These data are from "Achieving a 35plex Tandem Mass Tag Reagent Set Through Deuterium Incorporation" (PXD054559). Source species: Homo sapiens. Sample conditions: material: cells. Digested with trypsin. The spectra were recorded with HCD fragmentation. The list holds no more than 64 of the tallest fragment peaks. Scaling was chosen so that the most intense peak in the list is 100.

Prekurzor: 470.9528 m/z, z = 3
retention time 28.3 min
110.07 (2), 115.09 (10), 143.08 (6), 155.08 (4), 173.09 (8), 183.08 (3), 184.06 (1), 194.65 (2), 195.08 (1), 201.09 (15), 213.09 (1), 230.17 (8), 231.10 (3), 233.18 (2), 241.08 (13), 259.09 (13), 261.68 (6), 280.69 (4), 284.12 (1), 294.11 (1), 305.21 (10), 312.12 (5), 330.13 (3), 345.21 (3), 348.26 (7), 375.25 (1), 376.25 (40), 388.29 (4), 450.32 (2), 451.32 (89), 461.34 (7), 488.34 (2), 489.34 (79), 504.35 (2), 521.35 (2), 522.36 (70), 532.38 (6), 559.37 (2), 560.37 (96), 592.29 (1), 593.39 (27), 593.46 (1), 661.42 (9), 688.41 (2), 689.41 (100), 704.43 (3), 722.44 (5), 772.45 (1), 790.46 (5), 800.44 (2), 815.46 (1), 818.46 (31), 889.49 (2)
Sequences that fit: {"(+304.21)-ALAEEAAK(+304.21)": "99%"}
Elemental formula: C50[13C]14H109N11[15N]4O19
Calculated mass: 1409.8375 Da
Intensity explained: 93%
Precursor neutral mass: 1409.837 Da
Order not fixed by the main ion series: none
Interpreted peaks: 451.32 y1, 522.36 y2, 261.68 y2++, 593.39 y3, 722.44 y4, 376.25 b1, 489.34 b2, 560.37 b3, 689.41 b4, 818.46 b5, 889.49 b6, 504.35 y2-H2O, 704.43 y4-H2O, 800.44 b5-H2O, 348.26 a1, 461.34 a2, 532.38 a3, 661.42 a4, 790.46 a5, 115.09 int. AA-CO, 143.08 int. AA, 173.09 int. AE-CO, 183.08 int. AE-H2O, 201.09 int. AE, 231.10 int. EE-CO, 241.08 int. EE-H2O, 259.09 int. EE, 312.12 int. AEE-H2O, 330.13 int. AEE, 305.21 tag ion